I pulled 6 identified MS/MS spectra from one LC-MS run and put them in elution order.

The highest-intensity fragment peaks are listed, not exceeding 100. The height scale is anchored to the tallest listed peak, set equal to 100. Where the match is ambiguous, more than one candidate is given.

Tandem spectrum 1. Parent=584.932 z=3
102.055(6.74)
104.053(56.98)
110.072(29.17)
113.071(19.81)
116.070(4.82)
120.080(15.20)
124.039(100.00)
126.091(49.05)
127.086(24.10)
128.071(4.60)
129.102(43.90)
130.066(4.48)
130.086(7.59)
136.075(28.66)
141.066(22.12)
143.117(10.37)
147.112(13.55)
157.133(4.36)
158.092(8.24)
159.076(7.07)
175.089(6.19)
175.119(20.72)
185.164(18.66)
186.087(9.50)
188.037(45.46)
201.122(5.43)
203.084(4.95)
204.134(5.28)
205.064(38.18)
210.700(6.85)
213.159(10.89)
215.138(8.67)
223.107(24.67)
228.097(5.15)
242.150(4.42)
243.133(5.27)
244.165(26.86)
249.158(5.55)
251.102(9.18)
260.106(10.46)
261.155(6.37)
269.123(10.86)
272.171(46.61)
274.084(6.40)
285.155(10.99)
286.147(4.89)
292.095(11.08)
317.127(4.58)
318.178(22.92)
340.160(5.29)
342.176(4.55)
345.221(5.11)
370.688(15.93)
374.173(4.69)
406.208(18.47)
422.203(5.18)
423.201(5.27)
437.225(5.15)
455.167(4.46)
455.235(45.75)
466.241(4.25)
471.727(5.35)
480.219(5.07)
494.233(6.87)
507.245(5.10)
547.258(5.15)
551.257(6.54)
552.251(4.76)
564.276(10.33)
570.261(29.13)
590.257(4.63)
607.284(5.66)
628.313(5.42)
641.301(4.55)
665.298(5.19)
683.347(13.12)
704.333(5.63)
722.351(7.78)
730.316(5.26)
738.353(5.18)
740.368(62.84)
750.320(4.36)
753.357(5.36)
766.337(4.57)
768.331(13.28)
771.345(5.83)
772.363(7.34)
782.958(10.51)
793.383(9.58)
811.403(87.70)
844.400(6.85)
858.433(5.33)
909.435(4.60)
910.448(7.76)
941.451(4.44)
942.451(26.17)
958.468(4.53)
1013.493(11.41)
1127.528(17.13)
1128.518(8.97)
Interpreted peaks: 147.112 is y1 +K | 204.134 is y2 +G | 261.155 is y3 +G | 318.178 is y4 +G | 455.235 is y5 +H | 570.261 is y6 +D | 683.347 is y7 +L | 342.176 is y7^2 | 740.368 is y8 +G | 370.688 is y8^2 | 811.403 is y9 +A | 406.208 is y9^2 | 942.451 is y10 +M | 471.727 is y10^2 | 1013.493 is y11 +A | 507.245 is y11^2 | 1127.528 is y12 +N | 564.276 is y12^2 | 205.064 is b2 +GM[Oxidation] | 292.095 is b3 +S | 455.167 is b4 +Y | 129.102 is y1-H2O | 130.086 is y1-NH3 | 552.251 is y6-H2O | 722.351 is y8-H2O | 793.383 is y9-H2O | 141.066 is b2-CH4SO | 228.097 is b3-CH4SO | 274.084 is b3-H2O | 158.092 is internal NA-CO | 175.089 is internal AM-CO | 186.087 is internal NA | 203.084 is internal AM | 223.107 is internal SY-CO | 242.150 is internal AGL | 251.102 is internal SY | 260.106 is internal MAG | 285.155 is internal K[Acetyl]N | 317.127 is internal NAM | 423.201 is internal GLDH | 104.053 is imm. M | 110.072 is imm. H | 126.091 is imm. K(ac)-NH3 | 136.075 is imm. Y | 143.117 is imm. K(ac)
Possible peptides:
* GM[Oxidation]SYK[Acetyl]NAMAGLDHGGGK with an M+1 precursor [0.98]
Modified residues: oxidation on M2 and acetylation on K5; Molecular formula: C72H114N22O25S2; Stretches of unproven order: G1-M2

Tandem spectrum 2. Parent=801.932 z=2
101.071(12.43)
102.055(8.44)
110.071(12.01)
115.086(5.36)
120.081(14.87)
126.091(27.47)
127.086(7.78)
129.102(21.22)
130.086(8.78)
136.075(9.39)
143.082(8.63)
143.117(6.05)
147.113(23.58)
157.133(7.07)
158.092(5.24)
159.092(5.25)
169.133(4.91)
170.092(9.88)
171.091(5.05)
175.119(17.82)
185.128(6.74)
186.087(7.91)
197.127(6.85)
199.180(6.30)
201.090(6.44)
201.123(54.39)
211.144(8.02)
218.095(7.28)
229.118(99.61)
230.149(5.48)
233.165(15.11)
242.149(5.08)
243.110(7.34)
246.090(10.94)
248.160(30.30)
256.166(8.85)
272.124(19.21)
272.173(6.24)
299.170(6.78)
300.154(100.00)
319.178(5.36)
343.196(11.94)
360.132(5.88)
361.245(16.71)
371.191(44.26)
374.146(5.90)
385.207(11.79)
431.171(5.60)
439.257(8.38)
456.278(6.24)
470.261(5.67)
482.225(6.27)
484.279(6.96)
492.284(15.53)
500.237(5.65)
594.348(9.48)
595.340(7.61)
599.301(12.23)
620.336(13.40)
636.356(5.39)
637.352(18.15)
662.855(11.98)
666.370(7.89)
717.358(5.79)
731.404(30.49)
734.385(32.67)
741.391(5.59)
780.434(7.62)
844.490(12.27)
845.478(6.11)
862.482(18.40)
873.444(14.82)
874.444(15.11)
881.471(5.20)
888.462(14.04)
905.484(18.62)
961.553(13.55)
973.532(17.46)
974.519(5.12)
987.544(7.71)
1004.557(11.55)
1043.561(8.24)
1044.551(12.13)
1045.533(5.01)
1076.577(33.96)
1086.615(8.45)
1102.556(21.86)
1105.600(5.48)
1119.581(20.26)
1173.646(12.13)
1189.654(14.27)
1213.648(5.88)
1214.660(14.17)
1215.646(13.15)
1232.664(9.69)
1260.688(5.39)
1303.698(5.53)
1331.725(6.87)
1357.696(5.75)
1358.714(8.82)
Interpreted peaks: 147.113 is y1 +K | 248.160 is y2 +T | 361.245 is y3 +L | 492.284 is y4 +M | 620.336 is y5 +Q | 734.385 is y6 +N | 905.484 is y7 +K[Carbamyl] | 1004.557 is y8 +V | 1119.581 is y9 +D | 1232.664 is y10 +L | 1303.698 is y11 +A | 229.118 is b2 +VE | 300.154 is b3 +A | 371.191 is b4 +A | 484.279 is b5 +L | 599.301 is b6 +D | 129.102 is y1-H2O | 130.086 is y1-NH3 | 230.149 is y2-H2O | 717.358 is y6-NH3 | 888.462 is y7-NH3 | 1102.556 is y9-NH3 | 1214.660 is y10-H2O | 1215.646 is y10-NH3 | 201.123 is a2 | 343.196 is a4 | 456.278 is a5 | 115.086 is internal AA-CO | 143.082 is internal AA | 157.133 is internal AL-CO | 185.128 is internal AL | 243.110 is internal NQ | 256.166 is internal AAL | 272.124 is internal EAA | 374.146 is internal NQM | 385.207 is internal EAAL | 101.071 is imm. Q | 102.055 is imm. E
Possible peptides:
* VEAALDVK[Carbamyl]NQMLTK [0.90]
Modified residues: carbamylation on K8; Molecular formula: C68H119N19O23S; Stretches of unproven order: V1-E2

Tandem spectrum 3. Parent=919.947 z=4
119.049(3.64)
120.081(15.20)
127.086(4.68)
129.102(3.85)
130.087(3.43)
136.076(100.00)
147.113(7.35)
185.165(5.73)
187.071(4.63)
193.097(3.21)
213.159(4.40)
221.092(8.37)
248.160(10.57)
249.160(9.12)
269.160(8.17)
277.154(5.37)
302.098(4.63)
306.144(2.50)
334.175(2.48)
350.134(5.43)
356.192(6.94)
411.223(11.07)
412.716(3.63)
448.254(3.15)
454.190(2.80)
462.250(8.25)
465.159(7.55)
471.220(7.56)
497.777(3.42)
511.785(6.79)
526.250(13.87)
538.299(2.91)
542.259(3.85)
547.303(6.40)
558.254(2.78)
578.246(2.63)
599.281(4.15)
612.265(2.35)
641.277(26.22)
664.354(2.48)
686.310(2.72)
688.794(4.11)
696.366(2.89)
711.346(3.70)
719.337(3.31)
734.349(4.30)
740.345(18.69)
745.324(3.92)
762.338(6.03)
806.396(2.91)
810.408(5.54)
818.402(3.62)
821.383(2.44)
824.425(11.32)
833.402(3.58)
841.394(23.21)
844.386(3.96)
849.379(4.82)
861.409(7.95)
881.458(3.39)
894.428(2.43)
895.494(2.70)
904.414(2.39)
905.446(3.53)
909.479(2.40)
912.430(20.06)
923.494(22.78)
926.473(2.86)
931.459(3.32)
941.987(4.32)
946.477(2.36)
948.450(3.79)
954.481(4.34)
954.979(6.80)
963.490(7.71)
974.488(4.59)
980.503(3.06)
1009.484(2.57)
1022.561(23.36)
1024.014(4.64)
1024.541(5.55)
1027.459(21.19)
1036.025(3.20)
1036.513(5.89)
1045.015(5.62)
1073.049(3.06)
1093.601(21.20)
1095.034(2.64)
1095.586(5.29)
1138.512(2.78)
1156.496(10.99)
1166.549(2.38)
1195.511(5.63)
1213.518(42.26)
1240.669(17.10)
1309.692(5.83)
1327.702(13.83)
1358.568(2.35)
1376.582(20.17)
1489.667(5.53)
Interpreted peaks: 147.113 is y1 +K | 248.160 is y2 +T | 411.223 is y3 +Y | 526.250 is y4 +D | 641.277 is y5 +D | 740.345 is y6 +V | 841.394 is y7 +T | 912.430 is y8 +A | 1027.459 is y9 +D | 1156.496 is y10 +E | 1213.518 is y11 +G | 1376.582 is y12 +Y | 688.794 is y12^2 | 1489.667 is y13 +L | 213.159 is b2 +IV | 538.299 is b5 +STH | 696.366 is b7 +GT | 824.425 is b8 +Q | 412.716 is b8^2 | 923.494 is b9 +V | 462.250 is b9^2 | 1022.561 is b10 +V | 511.785 is b10^2 | 1093.601 is b11 +A | 547.303 is b11^2 | 1240.669 is b12 +F | 1327.702 is b13 +S | 664.354 is b13^2 | 129.102 is y1-H2O | 130.087 is y1-NH3 | 894.428 is y8-H2O | 1195.511 is y11-H2O | 1358.568 is y12-H2O | 1309.692 is b13-H2O | 954.481 is b19-NH3^2 | 185.165 is a2 | 895.494 is a9 | 187.071 is internal DA | 193.097 is internal GY-CO | 221.092 is internal GY | 249.160 is internal LY-CO | 277.154 is internal LY | 302.098 is internal GED | 306.144 is internal AFS | 334.175 is internal LYG | 350.134 is internal YGE | 465.159 is internal YGED | 120.081 is imm. F | 136.076 is imm. Y | 954.979 is b19-NH3^2 M+1
Possible peptides:
* IVSTHGTQVVAFSPK[Acetyl]SDAGYVLYGEDATVDDYTK with an M+1 precursor [0.99]
Modified residues: acetylation on K15; Molecular formula: C164H247N39O57; Stretches of unproven order: I1-V2, S3-H5, G6-T7, P14-V21

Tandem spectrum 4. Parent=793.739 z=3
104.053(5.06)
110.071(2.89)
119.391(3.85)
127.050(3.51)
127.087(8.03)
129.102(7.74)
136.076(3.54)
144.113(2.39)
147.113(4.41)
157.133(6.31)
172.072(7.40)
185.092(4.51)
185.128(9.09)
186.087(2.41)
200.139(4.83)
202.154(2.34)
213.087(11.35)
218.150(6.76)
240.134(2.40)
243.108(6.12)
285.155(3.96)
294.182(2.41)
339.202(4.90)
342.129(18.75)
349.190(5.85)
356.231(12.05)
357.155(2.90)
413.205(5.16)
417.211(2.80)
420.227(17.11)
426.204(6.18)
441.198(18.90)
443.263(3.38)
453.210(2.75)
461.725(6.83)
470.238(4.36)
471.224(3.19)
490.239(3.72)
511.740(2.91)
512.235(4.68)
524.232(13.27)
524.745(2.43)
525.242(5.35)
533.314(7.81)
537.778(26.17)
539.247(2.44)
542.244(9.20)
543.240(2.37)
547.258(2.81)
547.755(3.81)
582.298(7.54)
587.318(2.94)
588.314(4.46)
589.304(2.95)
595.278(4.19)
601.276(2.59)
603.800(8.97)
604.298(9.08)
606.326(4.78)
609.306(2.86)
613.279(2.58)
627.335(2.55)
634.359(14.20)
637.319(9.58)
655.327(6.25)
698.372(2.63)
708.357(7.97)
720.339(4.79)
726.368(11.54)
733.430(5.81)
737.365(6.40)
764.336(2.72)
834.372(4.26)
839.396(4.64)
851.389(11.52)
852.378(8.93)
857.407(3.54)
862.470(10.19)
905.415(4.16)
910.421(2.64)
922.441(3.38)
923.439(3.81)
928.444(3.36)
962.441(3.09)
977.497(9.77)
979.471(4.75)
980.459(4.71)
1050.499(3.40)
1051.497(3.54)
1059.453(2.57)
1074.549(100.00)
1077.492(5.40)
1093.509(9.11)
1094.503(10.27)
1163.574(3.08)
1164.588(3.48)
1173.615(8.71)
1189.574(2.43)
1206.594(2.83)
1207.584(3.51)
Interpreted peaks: 147.113 is y1 +K | 218.150 is y2 +A | 349.190 is y3 +M | 420.227 is y4 +A | 533.314 is y5 +I | 634.359 is y6 +T | 733.430 is y7 +V | 862.470 is y8 +E | 977.497 is y9 +D | 1074.549 is y10 +P | 537.778 is y10^2 | 1173.615 is y11 +V | 587.318 is y11^2 | 185.128 is b2 +LA | 356.231 is b3 +K[Carbamyl] | 443.263 is b4 +S | 606.326 is b5 +Y | 737.365 is b6 +M | 426.204 is b7^2 +N | 922.441 is b8 +A | 461.725 is b8^2 | 979.471 is b9 +G | 490.239 is b9^2 | 1093.509 is b10 +N | 547.258 is b10^2 | 1206.594 is b11 +L | 603.800 is b11^2 | 129.102 is y1-H2O | 200.139 is y2-H2O | 339.202 is b3-NH3 | 588.314 is b5-H2O | 589.304 is b5-NH3 | 720.339 is b6-NH3 | 905.415 is b8-NH3 | 453.210 is b8-NH3^2 | 962.441 is b9-NH3 | 1189.574 is b11-NH3 | 157.133 is a2 | 172.072 is internal GN | 185.092 is internal PD-CO | 186.087 is internal NA | 213.087 is internal PD | 243.108 is internal NAG | 285.155 is internal GNL | 342.129 is internal PDE | 441.198 is internal VPDE | 542.244 is internal PDEVT | 655.327 is internal PDEVTI | 104.053 is imm. M | 136.076 is imm. Y | 547.755 is b10^2 M+1 | 604.298 is b11^2 M+1 | 923.439 is b8 M+1 | 1094.503 is b10 M+1
Possible peptides:
* LAK[Carbamyl]SYMNAGNLVPDEVTIAMAK [0.85]
Modified residues: carbamylation on K3; Molecular formula: C103H171N27O33S2; Stretches of unproven order: L1-A2

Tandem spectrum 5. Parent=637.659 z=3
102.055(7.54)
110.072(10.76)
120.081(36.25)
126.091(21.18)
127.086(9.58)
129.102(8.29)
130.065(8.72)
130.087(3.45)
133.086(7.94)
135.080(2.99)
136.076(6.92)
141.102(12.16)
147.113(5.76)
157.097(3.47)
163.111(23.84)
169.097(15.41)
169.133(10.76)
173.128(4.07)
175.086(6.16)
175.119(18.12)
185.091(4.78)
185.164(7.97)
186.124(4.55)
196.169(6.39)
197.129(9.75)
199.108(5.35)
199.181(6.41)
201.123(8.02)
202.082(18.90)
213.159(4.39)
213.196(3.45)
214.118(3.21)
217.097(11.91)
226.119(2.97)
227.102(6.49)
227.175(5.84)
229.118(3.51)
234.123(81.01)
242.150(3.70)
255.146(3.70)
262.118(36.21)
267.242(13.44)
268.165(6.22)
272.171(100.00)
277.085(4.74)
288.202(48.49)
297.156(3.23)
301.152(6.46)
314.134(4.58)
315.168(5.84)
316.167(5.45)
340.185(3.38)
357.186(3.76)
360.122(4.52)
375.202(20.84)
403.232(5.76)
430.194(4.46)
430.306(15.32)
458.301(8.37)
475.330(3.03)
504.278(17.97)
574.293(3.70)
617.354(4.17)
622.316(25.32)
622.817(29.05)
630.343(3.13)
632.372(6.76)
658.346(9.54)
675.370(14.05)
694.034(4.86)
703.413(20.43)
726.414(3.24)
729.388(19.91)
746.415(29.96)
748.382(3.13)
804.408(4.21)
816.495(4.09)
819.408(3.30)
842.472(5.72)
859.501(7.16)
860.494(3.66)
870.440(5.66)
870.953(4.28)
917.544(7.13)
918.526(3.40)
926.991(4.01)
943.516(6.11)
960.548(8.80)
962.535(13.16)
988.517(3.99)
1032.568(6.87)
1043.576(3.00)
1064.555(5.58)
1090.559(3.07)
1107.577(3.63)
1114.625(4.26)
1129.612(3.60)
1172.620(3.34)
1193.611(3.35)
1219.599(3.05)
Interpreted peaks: 175.119 is y1 +R | 288.202 is y2 +L | 403.232 is y3 +D | 504.278 is y4 +T | 675.370 is y5 +K[Carbamyl] | 746.415 is y6 +A | 859.501 is y7 +L | 960.548 is y8 +T | 1107.577 is y9 +M[Oxidation] | 262.118 is b2 +NF | 375.202 is b3 +I | 658.346 is y5-NH3 | 729.388 is y6-NH3 | 842.472 is y7-NH3 | 943.516 is y8-NH3 | 1043.576 is y9-CH4SO | 1090.559 is y9-NH3 | 1172.620 is y10-CH4SO | 1219.599 is y10-NH3 | 357.186 is b3-H2O | 234.123 is a2 | 297.156 is internal ISN-H2O | 301.152 is internal SNV | 315.168 is internal ISN | 430.194 is internal SNVE | 102.055 is imm. E | 120.081 is imm. F
Possible peptides:
* NFISNVEM[Oxidation]TLAK[Carbamyl]TDLR [0.90]
Modified residues: oxidation on M8 and carbamylation on K12; Molecular formula: C81H135N23O28S; Stretches of unproven order: N1-F2, S4-E7

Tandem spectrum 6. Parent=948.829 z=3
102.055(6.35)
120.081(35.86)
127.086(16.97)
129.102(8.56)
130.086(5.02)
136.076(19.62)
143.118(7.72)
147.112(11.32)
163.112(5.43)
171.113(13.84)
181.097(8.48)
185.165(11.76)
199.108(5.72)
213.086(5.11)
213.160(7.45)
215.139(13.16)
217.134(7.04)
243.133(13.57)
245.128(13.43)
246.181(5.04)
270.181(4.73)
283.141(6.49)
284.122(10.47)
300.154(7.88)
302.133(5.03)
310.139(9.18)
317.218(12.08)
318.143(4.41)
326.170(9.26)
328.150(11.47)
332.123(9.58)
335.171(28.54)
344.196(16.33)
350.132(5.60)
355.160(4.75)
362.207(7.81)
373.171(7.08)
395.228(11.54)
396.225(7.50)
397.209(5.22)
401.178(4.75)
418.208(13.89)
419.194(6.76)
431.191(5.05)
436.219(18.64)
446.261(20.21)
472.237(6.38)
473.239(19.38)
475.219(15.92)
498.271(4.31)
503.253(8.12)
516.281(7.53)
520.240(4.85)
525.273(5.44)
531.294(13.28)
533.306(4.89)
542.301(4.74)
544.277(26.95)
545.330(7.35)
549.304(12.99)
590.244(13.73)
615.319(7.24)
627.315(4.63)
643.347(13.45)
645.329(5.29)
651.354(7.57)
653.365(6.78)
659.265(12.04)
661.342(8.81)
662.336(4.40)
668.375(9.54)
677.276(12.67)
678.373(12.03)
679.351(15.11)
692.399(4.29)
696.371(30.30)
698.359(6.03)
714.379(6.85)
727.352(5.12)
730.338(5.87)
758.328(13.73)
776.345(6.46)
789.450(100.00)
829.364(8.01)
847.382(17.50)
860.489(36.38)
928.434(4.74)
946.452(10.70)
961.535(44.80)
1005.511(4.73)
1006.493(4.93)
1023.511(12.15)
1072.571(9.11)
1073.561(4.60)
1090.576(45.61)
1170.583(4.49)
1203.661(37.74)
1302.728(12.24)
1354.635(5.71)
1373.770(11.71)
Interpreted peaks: 147.112 is y1 +K | 246.181 is y2 +V | 317.218 is y3 +A | 446.261 is y4 +E | 545.330 is y5 +V | 692.399 is y6 +F | 789.450 is y7 +P | 395.228 is y7^2 | 860.489 is y8 +A | 961.535 is y9 +T | 1090.576 is y10 +E | 1203.661 is y11 +I | 1302.728 is y12 +V | 1373.770 is y13 +A | 129.102 is y1-H2O | 130.086 is y1-NH3 | 1072.571 is y10-H2O | 503.253 is b8-NH3^2 | 727.352 is b12-NH3^2 | 171.113 is internal VA | 181.097 is internal PT-H2O | 185.165 is internal VI-CO | 199.108 is internal PT | 213.160 is internal VI | 215.139 is internal TL | 217.134 is internal FP-CO | 243.133 is internal IE | 245.128 is internal FP | 270.181 is internal VAV | 284.122 is internal N[Deamidated]SV-H2O | 300.154 is internal VEA | 302.133 is internal N[Deamidated]SV | 310.139 is internal PTE-H2O | 328.150 is internal PTE | 332.123 is internal FN[Deamidated]S-H2O | 344.196 is internal PFV | 350.132 is internal FN[Deamidated]S | 362.207 is internal TLF | 373.171 is internal N[Deamidated]SVA | 473.239 is internal PFVE | 475.219 is internal FPTE | 544.277 is internal PFVEA | 590.244 is internal PTEFN[Deamidated] | 643.347 is internal PFVEAV | 677.276 is internal PTEFN[Deamidated]S | 102.055 is imm. E | 120.081 is imm. F | 136.076 is imm. Y | 143.118 is imm. K(ac)
Possible peptides:
* YK[Acetyl]TLFPTEFN[Deamidated]SVAVIETAPFVEAVK with an M+1 precursor [0.90]
Modified residues: acetylation on K2 and deamidation on N10; Molecular formula: C135H203N27O40; Stretches of unproven order: Y1-V12

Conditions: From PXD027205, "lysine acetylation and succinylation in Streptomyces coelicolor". This one is from Streptomyces coelicolor. The study maps lysine acetylation and succinylation in Streptomyces coelicolor and tests how deleting the sirtuin-type deacylases CobB1 and CobB2 changes them. Wild type was profiled for the acetylome, and wild type, ∆SccobB1 and ∆SccobB2 were quantified in three biological replicates after antibody enrichment of acetylated or succinylated peptides. Recorded for this sample: strain: M145; material: mycelium cells; medium: TSB with 50 mM glucose; time: log phase, 2 days. Proteolysis: trypsin. Instrument used: Q Exactive HF-X. Fragmentation used: HCD.